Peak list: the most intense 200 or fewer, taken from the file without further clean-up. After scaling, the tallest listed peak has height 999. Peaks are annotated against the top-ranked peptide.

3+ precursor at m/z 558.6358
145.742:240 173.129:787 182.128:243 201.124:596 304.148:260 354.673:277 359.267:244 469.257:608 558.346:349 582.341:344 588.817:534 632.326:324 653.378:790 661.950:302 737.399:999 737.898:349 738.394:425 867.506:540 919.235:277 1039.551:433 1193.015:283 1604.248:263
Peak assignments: 173.129 = a2; 201.124 = b2; 469.257 = y3; 582.341 = y4; 588.817 = y10^2; 632.326 = y11^2; 653.378 = y5; 737.399 = y13^2; 737.898 = y13^2 isotope; 738.394 = y13^2 2nd isotope; 867.506 = y7; 1039.551 = y9
Rank 1: LSPISHGN(+0.98)TIALFFR
Confidence in the match: 98%
Close rivals: nothing close
Elemental formula: C78H120N20O21; Precursor mass error: -4.8 ppm; Bond coverage: 8 of 14; From protein: Ribosome quality control complex subunit TCF25 (TCF25, Q9BQ70); Location: 601-615; Neutral mass: 1672.886 Da; Residues the ladder does not order: L1-S2, P3-I4, G7-N8, T9-I10, F13-R15

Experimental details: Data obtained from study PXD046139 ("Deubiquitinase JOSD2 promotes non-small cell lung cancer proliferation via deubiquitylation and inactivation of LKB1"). Taxon: Homo sapiens. Experimental condition: material: cell lysate affinity pull-down. Digested with trypsin. Note that the data were acquired on Q Exactive Plus with HCD fragmentation.